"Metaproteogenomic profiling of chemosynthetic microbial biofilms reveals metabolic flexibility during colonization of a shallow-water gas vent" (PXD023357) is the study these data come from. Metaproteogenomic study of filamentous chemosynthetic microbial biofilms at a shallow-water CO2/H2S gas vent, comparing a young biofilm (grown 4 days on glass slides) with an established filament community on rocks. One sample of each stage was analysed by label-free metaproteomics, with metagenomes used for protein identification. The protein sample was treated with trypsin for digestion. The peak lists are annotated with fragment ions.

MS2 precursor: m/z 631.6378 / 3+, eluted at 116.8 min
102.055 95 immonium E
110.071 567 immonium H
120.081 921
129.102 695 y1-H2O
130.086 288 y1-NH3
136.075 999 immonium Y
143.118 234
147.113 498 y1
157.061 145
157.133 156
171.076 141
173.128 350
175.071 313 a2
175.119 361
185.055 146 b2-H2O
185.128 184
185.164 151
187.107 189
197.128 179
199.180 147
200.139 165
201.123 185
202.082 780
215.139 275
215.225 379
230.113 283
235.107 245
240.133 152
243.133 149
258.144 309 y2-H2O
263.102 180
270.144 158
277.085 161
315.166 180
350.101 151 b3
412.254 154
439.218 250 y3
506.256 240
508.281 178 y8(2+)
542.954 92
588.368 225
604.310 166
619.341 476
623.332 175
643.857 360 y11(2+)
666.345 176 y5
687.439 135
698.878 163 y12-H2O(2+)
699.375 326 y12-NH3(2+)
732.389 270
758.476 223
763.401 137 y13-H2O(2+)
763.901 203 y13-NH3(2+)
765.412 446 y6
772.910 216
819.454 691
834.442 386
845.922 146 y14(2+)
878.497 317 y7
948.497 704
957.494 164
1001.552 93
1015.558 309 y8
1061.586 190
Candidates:
- DSM(ox)EQSALHIVNIYEK | firm, 99%
Modified residues: oxidation on M3
Molecular formula: C81H129N21O29S
Theoretical neutral mass: 1891.8986 Da
Matched intensity: 39%
Measured neutral mass: 1891.892 Da